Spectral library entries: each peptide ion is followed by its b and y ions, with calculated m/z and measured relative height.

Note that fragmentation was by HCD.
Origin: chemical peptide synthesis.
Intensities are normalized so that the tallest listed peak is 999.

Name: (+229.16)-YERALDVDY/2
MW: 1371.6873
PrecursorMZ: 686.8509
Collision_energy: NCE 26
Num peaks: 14
182.081 40 y1
297.108 60 y2
375.211 10 b4^2
393.234 10 b1
431.753 30 b5^2
489.266 579 b6^2
522.276 20 b2
538.801 110 b7^2
596.314 999 b8^2
851.426 20 y7
977.525 20 b6
980.468 10 y8
1076.594 20 b7
1191.621 20 b8

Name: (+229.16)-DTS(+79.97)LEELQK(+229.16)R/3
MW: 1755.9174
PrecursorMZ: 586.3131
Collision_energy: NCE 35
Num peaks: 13
175.119 529 y1
266.692 60 y2^2
330.721 80 y3^2
345.197 340 b1
387.263 999 y4^2
446.245 90 b2
451.785 779 y5^2
516.306 120 y6^2
532.377 20 y2
572.848 480 y7^2
660.435 30 y3
791.910 30 b9^2
855.370 40 b5

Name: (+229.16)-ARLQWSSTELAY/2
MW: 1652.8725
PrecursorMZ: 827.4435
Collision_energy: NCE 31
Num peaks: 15
182.081 90 y1
253.118 60 y2
366.202 10 y3
486.285 20 b6^2
580.325 80 b8^2
644.846 999 b9^2
698.451 30 b4
701.388 619 b10^2
736.907 440 b11^2
884.530 20 b5
971.562 30 b6
1159.642 30 b8
1288.685 250 b9
1401.769 50 b10
1472.806 20 b11

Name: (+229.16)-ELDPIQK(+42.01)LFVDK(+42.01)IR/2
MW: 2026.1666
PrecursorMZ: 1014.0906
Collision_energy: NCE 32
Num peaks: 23
175.119 100 y1
288.203 20 y2
359.213 240 b1
458.309 270 y3
472.297 120 b2
548.316 60 b7^2
573.336 40 y4
587.324 999 b3
604.858 10 b8^2
672.404 30 y5
684.377 20 b4
797.461 40 b5
819.472 50 y6
925.519 40 b6
932.556 40 y7
1095.625 30 b7
1102.662 40 y8
1208.709 30 b8
1230.720 30 y9
1355.777 20 b9
1440.857 240 y11
1555.884 20 y12
1569.873 10 b11

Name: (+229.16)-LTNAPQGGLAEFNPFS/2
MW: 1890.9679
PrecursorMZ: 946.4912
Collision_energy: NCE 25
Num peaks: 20
253.118 80 y2
343.254 40 b1
350.171 999 y3
444.302 20 b2
464.214 240 y4
558.345 50 b3
611.282 40 y5
629.382 290 b4
740.325 30 y6
811.362 40 y7
854.493 130 b6
911.515 60 b7
968.536 90 b8
1038.489 20 y10
1081.620 220 b9
1152.657 160 b10
1263.600 40 y12
1281.700 140 b11
1428.768 120 b12
1542.811 220 b13

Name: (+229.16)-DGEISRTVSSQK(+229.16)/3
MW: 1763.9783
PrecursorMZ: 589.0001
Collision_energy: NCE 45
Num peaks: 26
345.197 300 b1
376.276 430 y1
402.219 150 b2
444.243 100 b6^2
494.767 30 b7^2
504.334 150 y2
517.811 20 y7^2
531.261 999 b3
544.301 20 b8^2
561.327 20 y8^2
587.817 20 b9^2
591.366 250 y3
617.869 70 y9^2
631.333 30 b10^2
644.345 440 b4
678.398 500 y4
695.362 50 b11^2
710.901 200 y11^2
731.377 200 b5
777.467 140 y5
878.514 140 y6
887.478 20 b6
988.526 10 b7
1087.594 20 b8
1174.627 10 b9
1389.717 20 b11

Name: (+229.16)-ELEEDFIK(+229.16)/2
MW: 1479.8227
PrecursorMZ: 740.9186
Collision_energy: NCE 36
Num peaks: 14
359.213 639 b1
376.276 769 y1
472.297 280 b2
489.360 230 y2
601.339 370 b3
636.428 819 y3
730.382 240 b4
751.455 230 y4
845.409 999 b5
880.498 230 y5
992.477 450 b6
1009.540 190 y6
1105.562 280 b7
1122.624 290 y7

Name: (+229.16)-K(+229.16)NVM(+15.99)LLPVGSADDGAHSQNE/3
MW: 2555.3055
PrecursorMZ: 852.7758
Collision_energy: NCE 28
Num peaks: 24
148.060 10 y1
262.103 20 y2
400.773 30 b3^2
474.291 150 b4^2
477.194 30 y4
530.833 370 b5^2
587.375 999 b6^2
614.253 110 y5
635.901 40 b7^2
685.436 120 b8^2
692.292 120 y14^2
713.946 40 b9^2
742.311 70 y7
748.834 30 y15^2
792.981 30 b11^2
850.495 60 b12^2
857.338 40 y8
908.008 60 b13^2
936.519 40 b14^2
972.037 110 b15^2
1130.434 20 y11
1173.743 110 b6
1187.456 80 y12
1383.577 240 y14

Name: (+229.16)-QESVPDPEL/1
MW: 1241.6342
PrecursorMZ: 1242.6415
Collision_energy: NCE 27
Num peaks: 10
358.197 40 y3
358.229 40 b1
487.271 110 b2
570.277 80 y5
574.303 200 b3
669.345 20 y6
673.372 999 b4
770.425 20 b5
885.452 929 b6
1111.547 70 b8

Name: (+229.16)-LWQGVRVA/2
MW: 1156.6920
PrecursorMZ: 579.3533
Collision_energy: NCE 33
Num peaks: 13
189.123 120 y2
343.254 500 b1
345.224 60 y3
444.293 30 y4
485.295 999 b6^2
501.314 140 y5
529.334 170 b2
534.829 280 b7^2
629.373 180 y6
657.392 270 b3
714.414 310 b4
813.482 160 b5
815.452 509 y7

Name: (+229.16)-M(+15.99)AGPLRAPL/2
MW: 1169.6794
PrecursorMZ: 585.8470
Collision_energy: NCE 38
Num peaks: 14
229.155 999 y2
300.192 130 y3
377.206 120 b1
436.255 310 b6^2
448.243 60 b2
456.293 50 y4
471.773 60 b7^2
505.264 160 b3
520.300 20 b8^2
666.430 90 y6
715.401 40 b5
723.451 190 y7
794.488 350 y8
942.539 10 b7

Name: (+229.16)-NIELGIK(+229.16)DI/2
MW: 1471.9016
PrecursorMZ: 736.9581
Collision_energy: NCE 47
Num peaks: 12
344.213 999 b1
457.297 300 b2
586.340 599 b3
604.387 150 y3
671.411 50 b8^2
699.424 160 b4
717.471 30 y4
756.445 270 b5
774.492 130 y5
869.529 30 b6
887.576 50 y6
1016.619 20 y7

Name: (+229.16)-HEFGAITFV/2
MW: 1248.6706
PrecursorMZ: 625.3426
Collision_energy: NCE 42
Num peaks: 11
118.086 40 y1
265.155 240 y2
350.684 999 b4^2
367.229 390 b1
386.203 300 b5^2
496.272 450 b2
643.340 170 b3
700.362 589 b4
771.399 839 b5
884.483 90 b6
985.530 10 b7

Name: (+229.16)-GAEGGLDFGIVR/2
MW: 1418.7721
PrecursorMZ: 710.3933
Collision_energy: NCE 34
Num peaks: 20
175.119 360 y1
274.187 40 y2
287.192 80 b1
358.229 90 b2
444.293 30 y4
487.271 170 b3
544.293 40 b4
591.361 999 y5
601.314 70 b5
706.388 20 y6
714.398 60 b6
829.425 579 b7
876.494 20 y8
933.515 90 y9
976.494 30 b8
1033.515 140 b9
1062.558 30 y10
1133.595 20 y11
1146.599 60 b10
1245.668 40 b11